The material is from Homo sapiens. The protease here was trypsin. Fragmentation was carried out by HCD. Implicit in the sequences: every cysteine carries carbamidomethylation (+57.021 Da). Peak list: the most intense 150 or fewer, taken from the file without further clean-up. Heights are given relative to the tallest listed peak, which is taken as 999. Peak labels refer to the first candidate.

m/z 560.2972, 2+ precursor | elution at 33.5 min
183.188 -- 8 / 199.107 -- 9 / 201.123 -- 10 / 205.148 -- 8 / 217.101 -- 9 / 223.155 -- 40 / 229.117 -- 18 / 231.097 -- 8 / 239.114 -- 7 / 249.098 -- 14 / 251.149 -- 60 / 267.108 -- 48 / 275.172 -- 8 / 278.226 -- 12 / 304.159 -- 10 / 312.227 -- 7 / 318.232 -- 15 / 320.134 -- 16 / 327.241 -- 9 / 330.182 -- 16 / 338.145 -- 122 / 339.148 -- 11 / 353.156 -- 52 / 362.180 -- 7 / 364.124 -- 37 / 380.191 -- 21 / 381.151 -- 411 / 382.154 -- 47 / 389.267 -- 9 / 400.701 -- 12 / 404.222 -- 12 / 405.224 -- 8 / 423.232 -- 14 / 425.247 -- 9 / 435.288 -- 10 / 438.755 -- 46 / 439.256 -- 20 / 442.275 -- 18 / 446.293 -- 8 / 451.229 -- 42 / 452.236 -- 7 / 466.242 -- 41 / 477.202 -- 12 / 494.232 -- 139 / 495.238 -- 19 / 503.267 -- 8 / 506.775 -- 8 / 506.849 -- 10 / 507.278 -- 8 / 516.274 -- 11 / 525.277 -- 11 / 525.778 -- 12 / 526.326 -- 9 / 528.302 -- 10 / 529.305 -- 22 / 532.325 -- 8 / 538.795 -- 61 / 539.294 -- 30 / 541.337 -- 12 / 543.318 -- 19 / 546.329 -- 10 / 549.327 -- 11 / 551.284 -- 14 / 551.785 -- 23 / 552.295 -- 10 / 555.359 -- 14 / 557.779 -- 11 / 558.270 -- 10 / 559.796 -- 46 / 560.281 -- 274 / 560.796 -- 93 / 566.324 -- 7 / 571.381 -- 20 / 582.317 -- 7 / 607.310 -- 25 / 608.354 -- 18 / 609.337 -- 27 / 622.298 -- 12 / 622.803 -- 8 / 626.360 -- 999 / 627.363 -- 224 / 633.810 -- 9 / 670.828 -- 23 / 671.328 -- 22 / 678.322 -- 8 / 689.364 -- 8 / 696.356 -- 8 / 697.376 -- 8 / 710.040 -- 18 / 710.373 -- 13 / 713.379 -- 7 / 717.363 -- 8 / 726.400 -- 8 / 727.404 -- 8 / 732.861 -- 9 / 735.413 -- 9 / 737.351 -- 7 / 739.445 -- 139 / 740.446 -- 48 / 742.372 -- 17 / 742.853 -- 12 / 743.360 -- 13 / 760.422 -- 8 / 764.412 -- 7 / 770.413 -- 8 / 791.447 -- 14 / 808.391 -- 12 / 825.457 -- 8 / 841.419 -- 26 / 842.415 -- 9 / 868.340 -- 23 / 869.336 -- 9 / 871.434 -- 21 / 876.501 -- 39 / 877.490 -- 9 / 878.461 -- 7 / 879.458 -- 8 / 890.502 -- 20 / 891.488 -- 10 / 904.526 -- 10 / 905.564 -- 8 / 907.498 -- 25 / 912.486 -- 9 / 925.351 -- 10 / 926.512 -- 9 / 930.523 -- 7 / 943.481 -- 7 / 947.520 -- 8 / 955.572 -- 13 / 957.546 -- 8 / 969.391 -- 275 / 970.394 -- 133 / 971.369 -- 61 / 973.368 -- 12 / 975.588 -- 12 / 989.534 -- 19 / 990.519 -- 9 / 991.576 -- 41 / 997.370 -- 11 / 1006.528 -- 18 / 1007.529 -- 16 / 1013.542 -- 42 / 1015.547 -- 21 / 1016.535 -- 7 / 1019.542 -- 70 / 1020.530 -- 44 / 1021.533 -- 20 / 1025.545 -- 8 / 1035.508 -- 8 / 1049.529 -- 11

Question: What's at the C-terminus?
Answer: That is arginine (R).

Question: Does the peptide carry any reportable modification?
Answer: Yes. To be listed: carbamylation on the N-terminus.

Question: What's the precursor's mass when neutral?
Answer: Multiplying (m/z − 1.00728) by 2 gives a neutral mass of 1118.580 Da.

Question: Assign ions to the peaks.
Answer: y4 at 442.275 | y5 at 529.305 | y6 at 626.360 | y7 at 739.445 | y8 at 876.501 | y8 2+ at 438.755 | b3 at 381.151 | b4 at 494.232 | b6 at 678.322 | y4-NH3 at 425.247 | y6-H2O at 608.354 | y6-NH3 at 609.337 | a3 at 353.156 | a4 at 466.242 | parent-NH3 2+ at 551.785 | internal HI-CO at 223.155 | internal EH-CO at 239.114 | internal EH-H2O at 249.098 | internal HI at 251.149 | internal EH at 267.108 | internal EHI-H2O at 362.180 | internal EHI at 380.191 | b3 M+1 at 382.154 | y8 2+ M+1 at 439.256 | b4 M+1 at 495.238 | y6 M+1 at 627.363 | y7 M+1 at 740.446

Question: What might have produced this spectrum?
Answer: (+43.01)-AEHIPSGPLR, firm, 99%

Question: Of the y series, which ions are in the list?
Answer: y4, y5, y6, y7 and y8.

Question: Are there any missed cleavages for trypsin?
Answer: It has none.

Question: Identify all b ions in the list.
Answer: b3, b4 and b6.